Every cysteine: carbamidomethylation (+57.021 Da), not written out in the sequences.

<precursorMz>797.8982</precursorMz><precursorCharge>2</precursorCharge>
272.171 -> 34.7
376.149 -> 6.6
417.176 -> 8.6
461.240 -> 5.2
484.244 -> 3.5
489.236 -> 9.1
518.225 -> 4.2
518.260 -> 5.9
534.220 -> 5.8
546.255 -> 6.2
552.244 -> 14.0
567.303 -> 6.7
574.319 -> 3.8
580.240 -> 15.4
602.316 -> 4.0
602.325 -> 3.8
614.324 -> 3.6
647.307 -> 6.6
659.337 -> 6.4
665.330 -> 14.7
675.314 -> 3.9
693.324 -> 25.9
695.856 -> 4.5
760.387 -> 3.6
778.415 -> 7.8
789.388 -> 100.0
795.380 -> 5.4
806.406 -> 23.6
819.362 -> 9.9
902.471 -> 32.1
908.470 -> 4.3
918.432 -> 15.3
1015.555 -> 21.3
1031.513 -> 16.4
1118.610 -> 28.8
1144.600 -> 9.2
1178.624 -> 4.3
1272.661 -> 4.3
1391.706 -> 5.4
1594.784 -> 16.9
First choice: FGPDYIIPSAFDPR, 0.90
Modifications: none | Molecular formula: C76H107N17O21 | Share of listed intensity explained: 69% | Bonds covered: 6 of 13 | Source protein: NADP-dependent malic enzyme (CCNA_03663, A0A0H3CFK2) | Position in protein: 383-396 | Organism: Caulobacter vibrioides | Observed mass: 1593.782 Da | Residues the ladder does not order: F1-G2, P3-D4, P8-D12, P13-R14
Annotated peaks: y2 at 272.171 | int. PDY at 376.149 | b4 at 417.176 | int. PDYI at 489.236 | int. PSAFD at 518.225 | a5 at 552.244 | b5 at 580.240 | int. PDYII at 602.316 | a6 at 665.330 | b6-H2O at 675.314 | b6 at 693.324 | y12++ at 695.856 | a7 at 778.415 | y7 at 789.388 | b7 at 806.406 | y8 at 902.471 | y9 at 1015.555 | y10 at 1178.624 | parent at 1594.784
Further peaks fit a co-eluting peptide: DRFEEAAVLLQPLLNNPHASR, charge 3, m/z 797.42; its peaks: y5 at 567.303 | y7 at 795.380 | b7 at 819.362 | y8 at 908.470 | b8 at 918.432 | b9 at 1031.513 | y10 at 1118.610 | b10 at 1144.600 | b11 at 1272.661

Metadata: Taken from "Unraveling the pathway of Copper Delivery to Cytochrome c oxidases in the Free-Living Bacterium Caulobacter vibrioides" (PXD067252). In terms of species, the sample is from Caulobacter vibrioides NA1000. Sample conditions: strain: NA1000; material: whole cells. Digestion was done with trypsin. MS/MS acquired on timsTOF Pro.